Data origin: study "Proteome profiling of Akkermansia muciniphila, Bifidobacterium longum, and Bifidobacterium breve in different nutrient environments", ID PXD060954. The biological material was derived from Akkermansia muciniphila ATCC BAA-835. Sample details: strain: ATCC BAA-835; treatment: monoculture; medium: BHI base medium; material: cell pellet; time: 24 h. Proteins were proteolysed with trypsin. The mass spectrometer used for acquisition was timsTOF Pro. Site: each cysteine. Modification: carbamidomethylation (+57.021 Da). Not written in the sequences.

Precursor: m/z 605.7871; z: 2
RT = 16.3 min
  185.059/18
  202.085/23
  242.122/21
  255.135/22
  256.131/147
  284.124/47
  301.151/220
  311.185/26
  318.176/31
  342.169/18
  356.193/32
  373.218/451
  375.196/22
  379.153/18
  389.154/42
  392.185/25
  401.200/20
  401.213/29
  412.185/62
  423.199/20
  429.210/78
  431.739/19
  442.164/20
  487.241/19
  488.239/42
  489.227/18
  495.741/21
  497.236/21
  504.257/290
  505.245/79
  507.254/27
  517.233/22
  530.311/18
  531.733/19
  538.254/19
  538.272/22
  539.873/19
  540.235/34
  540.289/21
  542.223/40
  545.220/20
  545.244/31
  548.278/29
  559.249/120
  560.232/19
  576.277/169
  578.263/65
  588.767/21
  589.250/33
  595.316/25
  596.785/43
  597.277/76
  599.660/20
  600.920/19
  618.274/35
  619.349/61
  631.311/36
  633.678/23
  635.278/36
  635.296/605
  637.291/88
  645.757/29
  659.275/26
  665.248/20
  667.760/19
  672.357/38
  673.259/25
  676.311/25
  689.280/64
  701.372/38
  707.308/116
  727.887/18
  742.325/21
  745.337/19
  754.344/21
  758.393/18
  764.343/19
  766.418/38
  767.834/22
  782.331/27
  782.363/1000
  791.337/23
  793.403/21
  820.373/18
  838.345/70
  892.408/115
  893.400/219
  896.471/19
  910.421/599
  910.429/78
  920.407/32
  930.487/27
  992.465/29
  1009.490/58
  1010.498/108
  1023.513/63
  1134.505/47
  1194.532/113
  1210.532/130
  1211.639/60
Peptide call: SNVQFMMPTR (0.99)
Modifications: none
Molecular formula: C51H83N15O15S2
Theoretical neutral mass: 1209.5634 Da
Precursor mass error: -3.1 ppm
Matched intensity: 58%
Bonds covered: 6 of 9
Protein match: GreA/GreB family elongation factor (Amuc_0531, B2UNZ9)
Protein positions: 146-155
Species: Akkermansia muciniphila
Order not fixed by the main ion series: S1-N2, P8-R10
Peaks accounted for:
373.218  y3 +PTR
504.257  y4 +M
635.296  y5 +M
782.363  y6 +F
910.429  y7 +Q
1009.490  y8 +V
505.245  y8++
202.085  b2 +SN
301.151  b3 +V
429.210  b4 +Q
576.277  b5 +F
707.308  b6 +M
838.345  b7 +M
356.193  y3-NH3
487.241  y4-NH3
618.274  y5-NH3
764.343  y6-H2O
892.408  y7-H2O
893.400  y7-NH3
992.465  y8-NH3
185.059  b2-NH3
284.124  b3-NH3
412.185  b4-NH3
559.249  b5-NH3
401.213  a4
548.278  a5
596.785  prec-H2O++
597.277  prec-NH3++